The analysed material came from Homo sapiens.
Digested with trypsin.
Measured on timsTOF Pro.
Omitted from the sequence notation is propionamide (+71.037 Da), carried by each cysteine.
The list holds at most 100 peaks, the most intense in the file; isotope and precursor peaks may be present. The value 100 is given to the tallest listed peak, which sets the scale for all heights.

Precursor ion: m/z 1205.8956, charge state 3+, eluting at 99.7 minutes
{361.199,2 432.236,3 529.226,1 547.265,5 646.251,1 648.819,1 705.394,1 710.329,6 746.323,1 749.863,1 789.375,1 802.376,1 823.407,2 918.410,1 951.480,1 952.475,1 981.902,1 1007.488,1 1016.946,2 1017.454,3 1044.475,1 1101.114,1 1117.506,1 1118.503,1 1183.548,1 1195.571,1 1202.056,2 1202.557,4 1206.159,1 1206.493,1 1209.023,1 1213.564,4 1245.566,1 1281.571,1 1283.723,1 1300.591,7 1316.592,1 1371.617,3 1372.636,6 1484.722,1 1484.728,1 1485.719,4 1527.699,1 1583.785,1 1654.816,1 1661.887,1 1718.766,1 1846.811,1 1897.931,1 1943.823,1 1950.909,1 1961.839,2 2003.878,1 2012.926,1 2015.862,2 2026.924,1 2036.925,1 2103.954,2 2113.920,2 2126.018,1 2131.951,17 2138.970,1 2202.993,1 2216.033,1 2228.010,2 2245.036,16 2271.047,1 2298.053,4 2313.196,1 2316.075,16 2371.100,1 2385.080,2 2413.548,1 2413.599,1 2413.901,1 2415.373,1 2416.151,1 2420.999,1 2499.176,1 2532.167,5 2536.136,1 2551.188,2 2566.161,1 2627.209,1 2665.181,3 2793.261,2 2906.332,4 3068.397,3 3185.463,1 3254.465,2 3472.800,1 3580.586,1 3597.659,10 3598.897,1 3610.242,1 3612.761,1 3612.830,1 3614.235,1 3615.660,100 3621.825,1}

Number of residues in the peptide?
Number of residues: 30.

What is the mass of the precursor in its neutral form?
3614.665 Da. Working: subtract the proton mass 1.00728 from the m/z, then multiply by 3.

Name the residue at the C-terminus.
R = arginine.

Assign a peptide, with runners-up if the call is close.
YNLNFHEAQQACLDQDAVIASFDQLYDAWR [near certain]

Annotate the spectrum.
- 361.199: y2
- 432.236: y3
- 547.265: y4
- 710.329: y5
- 789.375: b6
- 802.376: b13 2+
- 823.407: y6
- 918.410: b7
- 951.480: y7
- 1016.946: b17 2+
- 1017.454: b17 2+ iso1
- 1117.506: b9
- 1118.503: b9 iso1
- 1195.571: y9-H2O
- 1202.056: b21 2+
- 1202.557: b21 2+ iso1
- 1213.564: y9
- 1245.566: b10
- 1300.591: y10
- 1316.592: b11
- 1371.617: y11
- 1484.728: y12
- 1583.785: y13
- 1654.816: y14
- 1718.766: b14
- 1846.811: b15
- 1897.931: y16
- 1943.823: b16-H2O
- 1961.839: b16
- 2012.926: y17
- 2015.862: b17-NH3
- 2103.954: a18
- 2113.920: b18-H2O
- 2126.018: y18
- 2131.951: b18
- 2228.010: b19-NH3
- 2245.036: b19
- 2298.053: b20-H2O
- 2316.075: b20
- 2371.100: y20
- 2385.080: b21-H2O
- 2499.176: y21
- 2532.167: b22-H2O
- 2627.209: y22
- 2665.181: b23
- 2793.261: b24
- 2906.332: b25
- 3615.660: p

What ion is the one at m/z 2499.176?
m/z 2499.176, ion y21, the last 21 residues (QACLDQDAVIASFDQLYDAWR), charge 1+.

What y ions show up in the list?
y2, y3, y4, y5, y6, y7, y9, y10, y11, y12, y13, y14, y16, y17, y18, y20, y21 and y22.

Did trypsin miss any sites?
Zero.